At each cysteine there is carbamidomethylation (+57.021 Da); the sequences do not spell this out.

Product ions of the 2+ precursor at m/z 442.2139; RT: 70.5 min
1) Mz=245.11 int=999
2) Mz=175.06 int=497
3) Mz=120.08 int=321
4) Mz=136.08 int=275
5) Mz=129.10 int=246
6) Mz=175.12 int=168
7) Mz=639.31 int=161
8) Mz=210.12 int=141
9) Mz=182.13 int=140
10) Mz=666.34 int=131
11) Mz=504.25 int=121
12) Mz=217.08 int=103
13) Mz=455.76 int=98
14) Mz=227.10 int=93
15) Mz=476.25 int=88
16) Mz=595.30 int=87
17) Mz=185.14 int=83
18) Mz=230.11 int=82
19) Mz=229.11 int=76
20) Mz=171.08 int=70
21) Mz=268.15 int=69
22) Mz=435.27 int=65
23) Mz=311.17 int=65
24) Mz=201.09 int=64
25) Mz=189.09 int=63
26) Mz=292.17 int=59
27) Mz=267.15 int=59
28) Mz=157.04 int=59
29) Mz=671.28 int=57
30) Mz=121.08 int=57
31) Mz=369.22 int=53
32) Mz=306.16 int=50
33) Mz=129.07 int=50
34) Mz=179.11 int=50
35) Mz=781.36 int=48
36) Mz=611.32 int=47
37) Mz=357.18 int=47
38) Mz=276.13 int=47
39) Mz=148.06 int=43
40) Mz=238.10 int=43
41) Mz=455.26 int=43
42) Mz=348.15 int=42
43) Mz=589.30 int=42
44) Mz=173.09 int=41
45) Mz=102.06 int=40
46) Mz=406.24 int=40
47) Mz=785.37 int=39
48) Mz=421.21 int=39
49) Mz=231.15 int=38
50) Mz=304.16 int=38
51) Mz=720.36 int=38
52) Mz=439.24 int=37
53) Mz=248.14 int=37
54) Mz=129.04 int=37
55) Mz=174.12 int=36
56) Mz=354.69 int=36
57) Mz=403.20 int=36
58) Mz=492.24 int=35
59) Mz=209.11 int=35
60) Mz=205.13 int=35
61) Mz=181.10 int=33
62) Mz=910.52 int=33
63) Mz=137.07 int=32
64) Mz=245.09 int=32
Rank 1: YKEAFPE - 98%
Modifications: none
Formula: C42H58N8O13
Calculated mass: 882.4123 Da
Cleavages seen: 6 of 6
Source protein: Ferredoxin--NADP reductase, chloroplastic (LOC112286667, A9SX66)
Position in protein: 284-290
Protein's organism: Physcomitrium patens
Residues whose order the peaks leave open: none
Fragment matches: 148.06: y1; 245.11: y2; 720.36: y6; 292.17: b2; 421.21: b3; 492.24: b4; 639.31: b5; 227.10: y2-18; 403.20: b3-18; 611.32: a5; 348.15: internal EAF; 476.25: internal KEAF; 102.06: Imm-E; 120.08: Imm-F; 136.08: Imm-Y

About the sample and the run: The analysed material came from Physcomitrium patens. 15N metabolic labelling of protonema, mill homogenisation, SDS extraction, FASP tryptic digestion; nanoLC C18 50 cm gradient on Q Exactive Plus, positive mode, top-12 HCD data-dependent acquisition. Experimental condition: material: protonema; treatment: high light; time: 1 h; mixed genotypes: wild type background (plastid roGFP2 sensor line) and gr1 knockout. For digestion, trypsin was used. Fragmentation method: HCD.